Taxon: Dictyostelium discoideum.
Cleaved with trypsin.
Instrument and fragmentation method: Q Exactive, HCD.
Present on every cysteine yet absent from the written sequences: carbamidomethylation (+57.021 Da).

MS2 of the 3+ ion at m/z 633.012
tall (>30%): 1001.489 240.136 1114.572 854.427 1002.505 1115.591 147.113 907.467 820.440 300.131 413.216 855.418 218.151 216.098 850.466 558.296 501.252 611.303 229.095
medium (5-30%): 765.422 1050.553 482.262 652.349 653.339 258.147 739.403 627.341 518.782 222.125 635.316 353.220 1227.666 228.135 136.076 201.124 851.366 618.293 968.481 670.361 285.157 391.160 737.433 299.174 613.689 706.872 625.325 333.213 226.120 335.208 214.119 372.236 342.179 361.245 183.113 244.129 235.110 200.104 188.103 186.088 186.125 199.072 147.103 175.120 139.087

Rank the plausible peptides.
1. EKLNNAILFDKETYAK (prob. 0.99)

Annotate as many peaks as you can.
imm. Y: 136.076
y1: 147.113
int NA: 186.088
y2-NH3: 201.124
y2: 218.151
int LN: 228.135
int NN: 229.095
int YA: 235.110
b2-H2O: 240.136
int DK: 244.129
b2: 258.147
int NAI: 299.174
int NNA: 300.131
int LNN: 342.179
b3-H2O: 353.220
int LNNA: 413.216
y4: 482.262
y8²⁺: 501.252
y5: 611.303
p-NH3³⁺: 627.341
b6-H2O: 652.349
b6: 670.361
y12²⁺: 706.872
y6: 739.403
b7-H2O: 765.422
y14²⁺: 820.440
y7: 854.427
y8: 1001.489
y9: 1114.572
y10: 1227.666